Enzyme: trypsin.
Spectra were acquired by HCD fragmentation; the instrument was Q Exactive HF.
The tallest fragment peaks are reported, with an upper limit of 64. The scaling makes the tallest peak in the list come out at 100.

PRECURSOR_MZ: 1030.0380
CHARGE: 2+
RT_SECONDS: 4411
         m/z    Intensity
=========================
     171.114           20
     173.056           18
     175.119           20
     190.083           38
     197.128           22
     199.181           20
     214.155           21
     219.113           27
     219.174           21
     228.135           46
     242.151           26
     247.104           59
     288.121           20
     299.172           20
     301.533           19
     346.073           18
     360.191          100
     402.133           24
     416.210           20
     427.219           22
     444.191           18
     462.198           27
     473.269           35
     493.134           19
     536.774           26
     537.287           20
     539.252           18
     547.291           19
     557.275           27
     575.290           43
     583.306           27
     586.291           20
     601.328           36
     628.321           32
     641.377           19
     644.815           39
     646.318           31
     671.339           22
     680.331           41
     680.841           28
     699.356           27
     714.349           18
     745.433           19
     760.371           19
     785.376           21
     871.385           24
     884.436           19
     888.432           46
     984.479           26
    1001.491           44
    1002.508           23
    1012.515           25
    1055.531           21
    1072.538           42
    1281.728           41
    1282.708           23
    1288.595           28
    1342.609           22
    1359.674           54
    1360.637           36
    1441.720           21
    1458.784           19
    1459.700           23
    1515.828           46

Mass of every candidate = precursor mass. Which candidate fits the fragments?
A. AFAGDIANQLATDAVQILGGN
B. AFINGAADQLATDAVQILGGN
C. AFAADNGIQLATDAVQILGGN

Answer: A
Matched fragment ions of the b and y series: 15 for A, 12 for B and 12 for C.

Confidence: 0.99
Explained peaks: 190.083 (y2), 247.104 (y3), 360.191 (y4), 473.269 (y5), 601.328 (y6), 219.113 (b2), 462.198 (b5), 575.290 (b6), 646.318 (b7), 760.371 (b8), 888.432 (b9), 1001.491 (b10), 1072.538 (b11), 1288.595 (b13), 1359.674 (b14), 173.056 (y2-17), 444.191 (b5-18), 557.275 (b6-18), 628.321 (b7-18), 871.385 (b9-17), 984.479 (b10-17), 1055.531 (b11-17), 1342.609 (b14-17), 1441.720 (b15-17), 547.291 (a6), 171.114 (int AV), 214.155 (int QL-28), 228.135 (int VQ), 242.151 (int QL), 288.121 (int ATD), 299.172 (int IAN)